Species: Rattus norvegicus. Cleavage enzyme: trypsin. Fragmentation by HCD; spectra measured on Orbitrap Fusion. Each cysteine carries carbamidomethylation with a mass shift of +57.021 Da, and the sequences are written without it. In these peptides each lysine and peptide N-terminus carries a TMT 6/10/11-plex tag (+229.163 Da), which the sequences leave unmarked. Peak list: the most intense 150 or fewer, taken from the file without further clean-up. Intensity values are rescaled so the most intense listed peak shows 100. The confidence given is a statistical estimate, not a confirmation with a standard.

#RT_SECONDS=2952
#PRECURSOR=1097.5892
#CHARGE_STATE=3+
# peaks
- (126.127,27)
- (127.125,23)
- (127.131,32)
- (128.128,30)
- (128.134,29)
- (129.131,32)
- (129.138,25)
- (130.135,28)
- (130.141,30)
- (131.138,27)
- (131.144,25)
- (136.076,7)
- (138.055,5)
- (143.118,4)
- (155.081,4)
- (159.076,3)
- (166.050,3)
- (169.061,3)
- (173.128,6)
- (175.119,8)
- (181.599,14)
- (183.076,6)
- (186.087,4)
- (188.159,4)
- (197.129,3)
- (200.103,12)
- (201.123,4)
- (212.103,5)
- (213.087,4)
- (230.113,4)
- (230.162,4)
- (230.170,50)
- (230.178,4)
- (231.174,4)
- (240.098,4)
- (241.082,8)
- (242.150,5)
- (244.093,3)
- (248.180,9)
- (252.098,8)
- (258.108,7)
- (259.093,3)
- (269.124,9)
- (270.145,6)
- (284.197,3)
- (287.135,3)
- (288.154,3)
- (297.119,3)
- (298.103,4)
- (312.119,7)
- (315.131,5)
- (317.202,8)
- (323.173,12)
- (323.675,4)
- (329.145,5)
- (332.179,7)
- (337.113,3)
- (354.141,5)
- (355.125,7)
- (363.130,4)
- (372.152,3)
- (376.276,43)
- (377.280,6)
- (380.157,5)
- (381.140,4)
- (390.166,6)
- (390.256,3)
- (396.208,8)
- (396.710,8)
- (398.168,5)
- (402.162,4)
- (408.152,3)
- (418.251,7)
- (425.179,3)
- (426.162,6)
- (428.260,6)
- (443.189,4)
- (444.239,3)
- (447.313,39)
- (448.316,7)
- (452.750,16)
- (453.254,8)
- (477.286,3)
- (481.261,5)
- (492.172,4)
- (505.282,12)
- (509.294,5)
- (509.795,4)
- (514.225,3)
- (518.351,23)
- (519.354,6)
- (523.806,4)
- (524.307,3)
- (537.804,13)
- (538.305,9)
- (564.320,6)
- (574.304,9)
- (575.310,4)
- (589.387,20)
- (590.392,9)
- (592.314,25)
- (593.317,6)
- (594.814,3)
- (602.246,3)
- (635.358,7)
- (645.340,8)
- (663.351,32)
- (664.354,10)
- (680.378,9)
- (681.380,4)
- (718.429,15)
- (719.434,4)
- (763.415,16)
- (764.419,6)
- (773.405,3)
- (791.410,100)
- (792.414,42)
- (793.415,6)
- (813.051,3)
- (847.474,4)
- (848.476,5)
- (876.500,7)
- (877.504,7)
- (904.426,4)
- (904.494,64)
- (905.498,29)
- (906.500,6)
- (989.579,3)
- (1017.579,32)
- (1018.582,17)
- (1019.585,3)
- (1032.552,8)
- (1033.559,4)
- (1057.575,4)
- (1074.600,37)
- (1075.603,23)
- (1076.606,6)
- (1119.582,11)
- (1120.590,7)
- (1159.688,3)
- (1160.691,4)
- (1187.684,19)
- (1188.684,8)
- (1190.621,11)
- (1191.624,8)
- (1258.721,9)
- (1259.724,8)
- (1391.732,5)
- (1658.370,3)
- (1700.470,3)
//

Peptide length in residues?
Length: 29 residues.

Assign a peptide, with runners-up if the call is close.
STSSAQLLGLAQENATVSIASGQEEAAAK, confident

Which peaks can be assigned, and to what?
791.41 (b6), 904.49 (b7), 230.17 (intact tag), 376.28 (y1), 792.41 (b6 13C), 447.31 (y2), 1074.60 (b9), 1017.58 (b8), 663.35 (b5), 127.13 (reporter), 129.13 (reporter), 128.13 (reporter), 130.14 (reporter), 128.13 (reporter), 905.50 (b7 13C), 130.14 (reporter), 131.14 (reporter), 126.13 (reporter), 129.14 (reporter), 131.14 (reporter), 592.31 (b4), 1075.60 (b9 13C), 127.13 (reporter), 518.35 (y3), 589.39 (y4), 1187.68 (b10), 1018.58 (b8 13C), 763.42 (a6), 718.43 (y5), 505.28 (b3), 200.10 (int AQ), 1119.58 (y9), 1190.62 (y10), 664.35 (b5 13C), 1258.72 (b11), 590.39 (y4 13C), 574.30 (b4-H2O), 269.12 (int SAQ-H2O), 645.34 (b5-H2O), 241.08 (int EE-H2O), 1259.72 (b11 13C), 1188.68 (b10 13C), 1032.55 (y8), 317.20 (b1), 1191.62 (y10 13C), 876.50 (a7), 635.36 (a5), 418.25 (b2), 258.11 (int QE), 877.50 (a7 13C), 448.32 (y2 13C), 1120.59 (y9 13C), 564.32 (a4), 793.42 (b6 13C2), 270.15 (int TVS-H2O), 764.42 (a6 13C), 173.13 (int TV-CO), 377.28 (y1 13C), 593.32 (b4 13C), 519.35 (y3 13C), 906.50 (b7 13C2), 1076.61 (b9 13C2), 242.15 (int QL), 315.13 (int ENA), 329.15 (int AQE), 354.14 (int QEN-H2O), 1057.58 (b9-NH3), 186.09 (int NA), 1033.56 (y8 13C), 231.17 (intact tag 13C), 1160.69 (a10 13C), 575.31 (b4-H2O 13C), 443.19 (int AQEN), 847.47 (y6), 201.12 (int TV), 240.10 (int QE-H2O), 402.16 (int SGQE), 719.43 (y5 13C), 230.11 (int QE-CO), 244.09 (int EN), 297.12 (int ENA-H2O), 1019.59 (b8 13C2), 159.08 (int SA), 1159.69 (a10), 372.15 (int QEN), 989.58 (a8), 259.09 (int EE), 773.41 (b6-H2O), 477.29 (a3), 287.14 (int SAQ), 284.20 (int LLG), 390.26 (a2), 288.15 (int TVS)

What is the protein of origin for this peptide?
Protein phosphatase 1 regulatory subunit 21 (Ppp1r21, F1LYZ8), residues 606 to 634.

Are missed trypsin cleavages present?
None were missed.